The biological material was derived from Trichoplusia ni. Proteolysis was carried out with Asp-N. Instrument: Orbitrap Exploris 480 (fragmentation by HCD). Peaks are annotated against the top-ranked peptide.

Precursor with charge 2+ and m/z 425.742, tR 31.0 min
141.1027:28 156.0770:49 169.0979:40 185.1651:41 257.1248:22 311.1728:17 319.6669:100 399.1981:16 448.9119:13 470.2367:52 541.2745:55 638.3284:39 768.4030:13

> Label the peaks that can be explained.
y1 +H: 156.0770
y2 +T: 257.1248
y4 +AA: 399.1981
y5 +A: 470.2367
y6 +A: 541.2745
y7 +P: 638.3284
y7++: 319.6669
a2: 185.1651
int. PA-CO: 141.1027
int. PA: 169.0979
int. PAAA: 311.1728

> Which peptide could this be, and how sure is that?
LVPAAAATH
ID confidence: 0.99

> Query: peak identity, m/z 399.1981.
The signal at m/z 399.1981 is annotated y4: the last 4 residues (AATH), charge 1+.